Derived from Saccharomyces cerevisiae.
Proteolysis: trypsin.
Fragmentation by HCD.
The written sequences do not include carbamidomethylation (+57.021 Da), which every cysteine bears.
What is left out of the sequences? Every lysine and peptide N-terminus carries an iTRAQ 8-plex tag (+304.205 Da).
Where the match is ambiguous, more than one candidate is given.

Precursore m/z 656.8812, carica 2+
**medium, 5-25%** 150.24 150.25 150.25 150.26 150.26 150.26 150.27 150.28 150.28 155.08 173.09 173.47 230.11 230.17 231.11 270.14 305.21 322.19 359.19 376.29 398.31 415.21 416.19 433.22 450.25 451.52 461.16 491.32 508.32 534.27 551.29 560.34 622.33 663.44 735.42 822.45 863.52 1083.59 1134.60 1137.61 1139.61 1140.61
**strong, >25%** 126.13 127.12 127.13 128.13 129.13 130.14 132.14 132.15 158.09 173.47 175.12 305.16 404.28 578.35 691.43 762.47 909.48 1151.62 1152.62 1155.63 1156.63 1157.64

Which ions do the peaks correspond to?
y1 (175.12) | y2 (322.19) | y3 (450.25) | y4 (551.29) | y5 (622.33) | y6 (735.42) | y7 (822.45) | y8 (909.48) | b1 (404.28) | b2 (491.32) | b3 (578.35) | b4 (691.43) | b5 (762.47) | b6 (863.52) | y1-NH3 (158.09) | y2-NH3 (305.16) | y3-NH3 (433.22) | y4-NH3 (534.27) | b3-H2O (560.34) | a1 (376.29) | a4 (663.44) | internal SSIA (359.19) | whole tag (305.21)

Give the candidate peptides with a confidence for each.
- VSSIATQFR (firm, 99%)

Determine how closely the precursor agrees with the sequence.
Calculation gives m/z 656.8800, hence an error of +1.9 ppm.

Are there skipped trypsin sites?
It has none.

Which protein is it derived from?
tRNA (guanine(37)-N(1))-methyltransferase (TRM5, P38793), residues 218 to 226.

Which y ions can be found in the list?
y1, y2, y3, y4, y5, y6, y7 and y8.